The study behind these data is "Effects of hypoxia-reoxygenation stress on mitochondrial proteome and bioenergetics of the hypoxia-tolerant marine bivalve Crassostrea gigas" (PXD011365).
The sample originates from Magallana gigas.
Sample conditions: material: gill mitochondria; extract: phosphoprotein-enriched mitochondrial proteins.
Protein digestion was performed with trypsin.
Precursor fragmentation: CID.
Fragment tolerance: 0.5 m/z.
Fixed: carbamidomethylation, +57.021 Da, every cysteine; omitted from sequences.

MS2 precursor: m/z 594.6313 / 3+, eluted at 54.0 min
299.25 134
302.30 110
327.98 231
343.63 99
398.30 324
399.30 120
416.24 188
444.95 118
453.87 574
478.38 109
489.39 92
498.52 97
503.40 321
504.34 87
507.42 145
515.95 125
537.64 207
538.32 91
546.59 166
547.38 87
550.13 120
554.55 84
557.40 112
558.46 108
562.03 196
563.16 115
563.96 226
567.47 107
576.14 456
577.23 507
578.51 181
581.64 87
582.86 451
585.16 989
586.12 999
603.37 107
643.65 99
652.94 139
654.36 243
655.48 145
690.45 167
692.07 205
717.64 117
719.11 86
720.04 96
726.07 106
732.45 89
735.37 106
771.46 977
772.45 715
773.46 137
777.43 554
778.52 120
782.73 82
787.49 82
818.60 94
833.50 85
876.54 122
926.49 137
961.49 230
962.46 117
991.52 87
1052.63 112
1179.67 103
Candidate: HSAHAVTSDVSLVEMAK
Assignment confidence: 0.99
Could also be: none in contention
Calculated mass: 1780.8778 Da | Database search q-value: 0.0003 | Measured neutral mass: 1780.872 Da | Order not shown by the fragments: H1-V6, T7-S8, M15-A16
Interpreted peaks:
mz,ion
478.38,y4
577.23,y5
690.45,y6
777.43,y7
876.54,y8
991.52,y9
1179.67,y11
302.30,b6^2
453.87,b9^2
503.40,b10^2
652.94,b13^2
717.64,b14^2
818.60,b16^2
603.37,b6 or b12^2
778.52,y7 13C